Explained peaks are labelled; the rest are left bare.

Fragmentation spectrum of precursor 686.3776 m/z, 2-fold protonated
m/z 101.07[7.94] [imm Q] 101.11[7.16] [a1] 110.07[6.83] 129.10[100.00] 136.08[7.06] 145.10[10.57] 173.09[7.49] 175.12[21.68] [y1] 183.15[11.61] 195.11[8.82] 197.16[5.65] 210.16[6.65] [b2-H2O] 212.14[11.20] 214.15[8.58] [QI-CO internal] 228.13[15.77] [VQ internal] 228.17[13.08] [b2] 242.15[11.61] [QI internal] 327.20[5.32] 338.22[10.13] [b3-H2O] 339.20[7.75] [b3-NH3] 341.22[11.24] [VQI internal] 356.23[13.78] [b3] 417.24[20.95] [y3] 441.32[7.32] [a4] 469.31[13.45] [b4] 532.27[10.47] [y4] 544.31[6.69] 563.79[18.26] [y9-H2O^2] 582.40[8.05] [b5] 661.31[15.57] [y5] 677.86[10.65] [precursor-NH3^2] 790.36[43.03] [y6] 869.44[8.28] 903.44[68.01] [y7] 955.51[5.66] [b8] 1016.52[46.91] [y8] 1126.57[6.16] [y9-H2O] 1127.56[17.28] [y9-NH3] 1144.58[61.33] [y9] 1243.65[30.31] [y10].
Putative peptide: KVQIIEEDLER (confidence 99%)
PTMs: none
Elemental formula: C59H102N16O21
Error: +0.1 ppm
Share of listed intensity explained: 73%
Bonds covered: 9 of 10
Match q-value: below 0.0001
Organism: Nasonia vitripennis

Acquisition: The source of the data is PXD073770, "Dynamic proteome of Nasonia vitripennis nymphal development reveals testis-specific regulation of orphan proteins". The sample comes from Nasonia vitripennis. Proteins were proteolysed with trypsin. Tandem mass spectra were obtained on Q Exactive HF.